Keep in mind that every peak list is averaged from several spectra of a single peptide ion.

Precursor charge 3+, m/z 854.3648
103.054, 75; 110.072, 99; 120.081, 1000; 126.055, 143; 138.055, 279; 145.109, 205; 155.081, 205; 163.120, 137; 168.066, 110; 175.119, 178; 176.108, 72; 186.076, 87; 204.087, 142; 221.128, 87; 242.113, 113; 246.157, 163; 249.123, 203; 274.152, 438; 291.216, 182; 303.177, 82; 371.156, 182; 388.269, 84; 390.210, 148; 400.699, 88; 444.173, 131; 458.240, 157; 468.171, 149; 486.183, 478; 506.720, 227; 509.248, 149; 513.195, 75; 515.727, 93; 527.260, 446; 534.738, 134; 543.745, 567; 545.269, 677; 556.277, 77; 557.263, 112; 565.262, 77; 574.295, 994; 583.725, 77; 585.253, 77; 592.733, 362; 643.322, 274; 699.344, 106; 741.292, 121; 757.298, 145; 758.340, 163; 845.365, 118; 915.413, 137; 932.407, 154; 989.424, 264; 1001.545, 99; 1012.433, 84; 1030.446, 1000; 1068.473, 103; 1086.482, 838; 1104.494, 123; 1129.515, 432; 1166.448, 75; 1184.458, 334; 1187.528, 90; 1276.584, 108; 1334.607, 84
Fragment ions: immonium F (120.08); tag ion (145.11); internal PG (155.08); y1 (175.12); internal FT-CO (221.13); internal SPG (242.11); a1 (246.16); internal FT (249.12); b1 (274.15); y2 (303.18); internal PGTD (371.16); y3 (390.21); internal PGSSD (444.17); b3 (458.24); internal PGTDD (486.18); b4-H2O (527.26); y11-H3PO4²⁺ (543.75); b4 (545.27); y5-NH3 (557.26); y5 (574.30); y11-H2O²⁺ (583.73); internal PGTDDV (585.25); y11²⁺ (592.73); y6-H3PO4 (643.32); b6 (699.34); y6 (741.29); y7-H3PO4 (758.34); b8 (915.41); y9-H3PO4 (932.41); y10-H3PO4 (989.42); b9-H2O (1012.43); b9 (1030.45); y11-H3PO4 (1086.48); b10 (1129.52); y11-H2O (1166.45); y11 (1184.46); y12-H3PO4 (1187.53); b11 (1276.58); y13-H3PO4 (1334.61)
Possible sequences: {"(itraq4)-EPSSPGTDDVFTPGSSDS(ph)PSSQR": 0.98}
Monoisotopic mass: 2560.0724 Da; Share of listed intensity explained: 79%; Bond coverage: 14 of 22; Source protein: Sodium/hydrogen exchanger 1 (Slc9a1, Q61165); Location: 773-795; Species: Mus musculus; Residues the ladder does not order: P2-S3, P5-G6, T7-D8, P13-D17, P19-S20

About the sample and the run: Species: Mus musculus. Fragmentation was done with HCD.